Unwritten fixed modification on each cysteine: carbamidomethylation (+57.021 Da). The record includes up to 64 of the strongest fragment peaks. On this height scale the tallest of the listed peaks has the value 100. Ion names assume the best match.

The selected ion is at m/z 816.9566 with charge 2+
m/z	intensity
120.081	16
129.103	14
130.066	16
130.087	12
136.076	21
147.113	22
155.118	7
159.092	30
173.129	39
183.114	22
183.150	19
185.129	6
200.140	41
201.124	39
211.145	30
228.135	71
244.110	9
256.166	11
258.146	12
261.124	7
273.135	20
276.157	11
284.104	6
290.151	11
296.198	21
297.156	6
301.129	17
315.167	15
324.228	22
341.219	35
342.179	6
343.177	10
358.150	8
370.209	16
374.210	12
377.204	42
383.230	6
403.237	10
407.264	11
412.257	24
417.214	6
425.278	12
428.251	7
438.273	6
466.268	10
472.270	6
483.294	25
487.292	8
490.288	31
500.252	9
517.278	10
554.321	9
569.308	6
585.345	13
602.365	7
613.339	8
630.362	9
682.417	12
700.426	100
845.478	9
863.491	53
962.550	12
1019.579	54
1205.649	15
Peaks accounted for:
129.10	y1-H2O
130.09	y1-NH3
136.08	Imm-Y
147.11	y1
159.09	Imm-W
173.13	a2
183.11	b2-H2O
183.15	int(PL-CO)
200.14	int(LN-CO)
201.12	b2
211.15	int(PL)
228.14	int(LN)
244.11	int(WG)
258.15	y2-H2O
261.12	int(YP)
273.14	int(NW-CO)
276.16	y2
296.20	b3-H2O
297.16	int(SLN-H2O)
301.13	int(NW)
315.17	int(SLN)
324.23	int(PLL)
343.18	int(WGV)
358.15	int(NWG)
374.21	int(YPL)
377.20	y3
417.21	int(GVYP)
425.28	int(PLLT)
428.25	b4
487.29	int(YPLL)
490.29	y4
554.32	int(PLLTE)
682.42	y6-H2O
700.43	y6
845.48	y7-H2O
863.49	y7
962.55	y8
1019.58	y9
1205.65	y10
Proposed peptide: LSLNWGVYPLLTEK [0.99]
Elemental formula: C78H121N17O21
Theoretical neutral mass: 1631.8923 Da
Bond coverage: 10 of 13
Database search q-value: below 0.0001
From protein: Pyruvate kinase (pyk, A0AAE6M8U2)

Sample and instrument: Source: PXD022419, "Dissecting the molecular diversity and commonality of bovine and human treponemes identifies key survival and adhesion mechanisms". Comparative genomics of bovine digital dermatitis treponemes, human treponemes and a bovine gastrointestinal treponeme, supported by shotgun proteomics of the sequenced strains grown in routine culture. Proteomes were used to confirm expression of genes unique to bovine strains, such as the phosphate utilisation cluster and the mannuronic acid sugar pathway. Protease for the digest: trypsin. Instrument | Q Exactive.